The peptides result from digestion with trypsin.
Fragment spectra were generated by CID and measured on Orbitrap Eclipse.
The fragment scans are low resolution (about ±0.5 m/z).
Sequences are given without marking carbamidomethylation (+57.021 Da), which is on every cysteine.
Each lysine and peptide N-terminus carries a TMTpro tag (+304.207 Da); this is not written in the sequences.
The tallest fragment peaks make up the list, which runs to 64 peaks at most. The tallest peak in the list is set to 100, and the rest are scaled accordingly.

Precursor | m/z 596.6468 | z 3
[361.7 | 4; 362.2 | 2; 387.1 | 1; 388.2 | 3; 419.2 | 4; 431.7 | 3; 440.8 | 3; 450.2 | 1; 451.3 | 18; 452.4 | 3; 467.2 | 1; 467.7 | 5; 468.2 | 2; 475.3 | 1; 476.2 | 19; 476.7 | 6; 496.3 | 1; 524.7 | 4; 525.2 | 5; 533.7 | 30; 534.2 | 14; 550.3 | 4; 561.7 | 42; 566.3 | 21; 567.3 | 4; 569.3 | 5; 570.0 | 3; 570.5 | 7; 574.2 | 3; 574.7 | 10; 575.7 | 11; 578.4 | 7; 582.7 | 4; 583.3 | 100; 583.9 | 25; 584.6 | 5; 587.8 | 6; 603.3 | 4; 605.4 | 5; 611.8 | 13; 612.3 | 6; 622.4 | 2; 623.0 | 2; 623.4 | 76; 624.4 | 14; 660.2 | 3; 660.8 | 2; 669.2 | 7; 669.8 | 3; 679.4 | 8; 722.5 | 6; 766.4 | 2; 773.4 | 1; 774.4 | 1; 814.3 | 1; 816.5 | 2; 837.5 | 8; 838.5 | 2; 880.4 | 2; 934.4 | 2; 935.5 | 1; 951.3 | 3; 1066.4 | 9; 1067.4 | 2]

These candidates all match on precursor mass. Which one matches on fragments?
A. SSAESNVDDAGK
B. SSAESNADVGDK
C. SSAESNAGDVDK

Final answer: B, SSAESNADVGDK. Tally of matched b and y ions: 5 for A, 13 for B and 9 for C.

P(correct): 0.99
What each peak is: y1 +K = 451.3 | y2 +D = 566.3 | y3 +G = 623.4 | y4 +V = 722.5 | y5 +D = 837.5 | b3 +SSA = 550.3 | b4 +E = 679.4 | b6 +SN = 880.4 | b6^2 = 440.8 | b7^2 +A = 476.2 | b8 +D = 1066.4 | b8^2 = 533.7 | b9^2 +V = 583.3 | b10^2 +G = 611.8 | y3-H2O = 605.4 | b9-H2O^2 or b9-NH3^2 = 574.7 | y1 isotope = 452.4 | y2 isotope = 567.3 | y3 isotope = 624.4 | y5 isotope = 838.5 | b8 isotope = 1067.4